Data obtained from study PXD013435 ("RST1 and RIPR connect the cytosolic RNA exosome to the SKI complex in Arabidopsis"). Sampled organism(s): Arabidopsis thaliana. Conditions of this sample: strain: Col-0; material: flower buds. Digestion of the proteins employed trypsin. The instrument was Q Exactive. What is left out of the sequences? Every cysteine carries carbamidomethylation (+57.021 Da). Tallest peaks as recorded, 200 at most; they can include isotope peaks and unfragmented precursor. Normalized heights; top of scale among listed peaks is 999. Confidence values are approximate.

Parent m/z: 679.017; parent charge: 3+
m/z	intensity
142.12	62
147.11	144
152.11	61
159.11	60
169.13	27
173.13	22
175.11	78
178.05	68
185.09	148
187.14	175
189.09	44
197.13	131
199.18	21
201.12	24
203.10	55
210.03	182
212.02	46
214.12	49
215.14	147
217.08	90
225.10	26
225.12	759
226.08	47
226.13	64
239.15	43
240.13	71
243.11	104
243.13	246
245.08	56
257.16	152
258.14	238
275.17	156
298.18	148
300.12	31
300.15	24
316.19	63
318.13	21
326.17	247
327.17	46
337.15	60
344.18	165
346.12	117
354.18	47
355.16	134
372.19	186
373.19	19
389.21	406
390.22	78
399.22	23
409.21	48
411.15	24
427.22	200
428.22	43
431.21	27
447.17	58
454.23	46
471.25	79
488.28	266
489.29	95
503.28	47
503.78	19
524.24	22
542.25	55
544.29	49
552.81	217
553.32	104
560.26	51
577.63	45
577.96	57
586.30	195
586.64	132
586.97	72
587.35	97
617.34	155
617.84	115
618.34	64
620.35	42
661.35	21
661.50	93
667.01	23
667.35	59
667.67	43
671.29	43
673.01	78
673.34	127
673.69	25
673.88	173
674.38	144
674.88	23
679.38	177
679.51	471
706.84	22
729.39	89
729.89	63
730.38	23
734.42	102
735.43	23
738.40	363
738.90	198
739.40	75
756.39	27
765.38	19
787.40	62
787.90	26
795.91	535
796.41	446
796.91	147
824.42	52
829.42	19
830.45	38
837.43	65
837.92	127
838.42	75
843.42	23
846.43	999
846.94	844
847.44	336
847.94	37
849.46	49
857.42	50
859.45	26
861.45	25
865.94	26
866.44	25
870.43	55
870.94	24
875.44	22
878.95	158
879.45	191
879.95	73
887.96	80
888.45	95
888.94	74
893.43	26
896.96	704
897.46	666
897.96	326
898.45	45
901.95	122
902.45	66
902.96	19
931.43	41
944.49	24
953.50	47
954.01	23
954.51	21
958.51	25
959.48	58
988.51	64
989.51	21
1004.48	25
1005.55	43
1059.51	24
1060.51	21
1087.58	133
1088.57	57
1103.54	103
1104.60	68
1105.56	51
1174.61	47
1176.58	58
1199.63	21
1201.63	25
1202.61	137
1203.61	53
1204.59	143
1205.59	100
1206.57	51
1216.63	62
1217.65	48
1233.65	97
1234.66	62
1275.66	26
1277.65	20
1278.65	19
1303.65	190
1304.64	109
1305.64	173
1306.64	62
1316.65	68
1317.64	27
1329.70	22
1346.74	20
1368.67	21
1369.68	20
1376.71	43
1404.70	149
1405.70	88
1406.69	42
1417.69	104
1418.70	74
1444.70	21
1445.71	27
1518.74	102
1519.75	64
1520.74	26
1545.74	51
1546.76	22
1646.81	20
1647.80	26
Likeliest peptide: (ac)-SLTTDEIEVRDFVVNQK [very high]
Mods: acetylation on the N-terminus
Formula: C88H143N23O32
Calculated monoisotopic mass: 2034.0269 Da
Bond coverage: 16 of 16
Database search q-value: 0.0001
Stretches of unproven order: none
Marked peaks:
147.11 → y(1)
275.17 → y(2)
389.21 → y(3)
488.28 → y(4)
587.35 → y(5)
734.42 → y(6)
849.46 → y(7)
1005.55 → y(8)
503.28 → y(8)++
552.81 → y(9)++
1233.65 → y(10)
617.34 → y(10)++
1346.74 → y(11)
673.88 → y(11)++
738.40 → y(12)++
795.91 → y(13)++
846.43 → y(14)++
896.96 → y(15)++
953.50 → y(16)++
243.13 → b(2)
344.18 → b(3)
560.26 → b(5)
931.43 → b(8)
1646.81 → b(14)
257.16 → y(2)-H2O
258.14 → y(2)-NH3
372.19 → y(3)-NH3
471.25 → y(4)-NH3
988.51 → y(8)-NH3
1087.58 → y(9)-NH3
1216.63 → y(10)-NH3
1329.70 → y(11)-NH3
729.39 → y(12)-H2O++
787.40 → y(13)-NH3++
837.43 → y(14)-H2O++
837.92 → y(14)-NH3++
887.96 → y(15)-H2O++
888.45 → y(15)-NH3++
944.49 → y(16)-H2O++
225.12 → b(2)-H2O
326.17 → b(3)-H2O
427.22 → b(4)-H2O
542.25 → b(5)-H2O
671.29 → b(6)-H2O
765.38 → b(13)-H2O++
215.14 → a(2)
316.19 → a(3)
673.01 → precursor-H2O+++
673.34 → precursor-NH3+++
175.11 → internal TT-CO
185.09 → internal TT-H2O
189.09 → internal TD-CO
203.10 → internal TT
214.12 → internal VN
217.08 → internal TD
243.11 → internal NQ
245.08 → internal DE
318.13 → internal TTD
346.12 → internal TDE
431.21 → internal LTTD
447.17 → internal TTDE
226.13 → b(2)-H2O iso1
327.17 → b(3)-H2O iso1
373.19 → y(3)-NH3 iso1
390.22 → y(3) iso1
428.22 → b(4)-H2O iso1
489.29 → y(4) iso1
503.78 → y(8)++ iso1
553.32 → y(9)++ iso1
617.84 → y(10)++ iso1
618.34 → y(10)++ iso2
674.38 → y(11)++ iso1
674.88 → y(11)++ iso2
729.89 → y(12)-H2O++ iso1
730.38 → y(12)-H2O++ iso2
738.90 → y(12)++ iso1
739.40 → y(12)++ iso2
787.90 → y(13)-NH3++ iso1
796.41 → y(13)++ iso1
796.91 → y(13)++ iso2
838.42 → y(14)-NH3++ iso1
846.94 → y(14)++ iso1
847.44 → y(14)++ iso2
847.94 → y(14)++ iso3
897.46 → y(15)++ iso1
897.96 → y(15)++ iso2
898.45 → y(15)++ iso3
989.51 → y(8)-NH3 iso1
1088.57 → y(9)-NH3 iso1
1234.66 → y(10) iso1